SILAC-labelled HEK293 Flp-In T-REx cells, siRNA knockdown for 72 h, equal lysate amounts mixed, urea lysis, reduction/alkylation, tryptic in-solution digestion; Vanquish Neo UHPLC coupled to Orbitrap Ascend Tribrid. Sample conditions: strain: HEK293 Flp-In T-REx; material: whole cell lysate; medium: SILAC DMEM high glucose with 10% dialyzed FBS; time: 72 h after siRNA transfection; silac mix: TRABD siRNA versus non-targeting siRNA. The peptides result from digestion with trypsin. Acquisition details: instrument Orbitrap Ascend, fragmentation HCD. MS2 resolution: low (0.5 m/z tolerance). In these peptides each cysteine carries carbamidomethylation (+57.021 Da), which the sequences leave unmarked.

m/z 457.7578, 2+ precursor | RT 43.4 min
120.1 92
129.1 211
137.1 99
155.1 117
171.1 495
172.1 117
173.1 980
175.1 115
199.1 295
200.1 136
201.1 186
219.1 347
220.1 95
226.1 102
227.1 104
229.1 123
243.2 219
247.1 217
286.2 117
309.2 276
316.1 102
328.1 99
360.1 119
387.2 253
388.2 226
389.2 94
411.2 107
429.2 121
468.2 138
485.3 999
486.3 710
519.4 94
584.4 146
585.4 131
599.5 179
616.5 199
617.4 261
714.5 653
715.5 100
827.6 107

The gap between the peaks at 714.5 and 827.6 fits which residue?
The observed gap, 113.1, agrees with the residue mass of leucine or isoleucine (L/I), 113.1.

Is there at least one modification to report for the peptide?
Yes, record a heavy SILAC label on K8.

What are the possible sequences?
SLDLVTMK[+8.0142] [very high]

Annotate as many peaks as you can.
137.1: y1-H2O+
155.1: y1+
173.1: a2+
201.1: b2+
286.2: y2+
316.1: b3+
387.2: y3+
411.2: b4-H2O+
429.2: b4+
468.2: y4-H2O+
486.3: y4+
599.5: y5+
714.5: y6+
715.5: y6+ isotope
827.6: y7+

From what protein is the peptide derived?
Septin-6 (SEPTIN6, Q14141), residues 164 to 171; it is shared, with other genes numbering 2.

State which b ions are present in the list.
b2, b3 and b4.

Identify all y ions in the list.
y1, y2, y3, y4, y5, y6 and y7.

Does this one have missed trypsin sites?
No missed sites.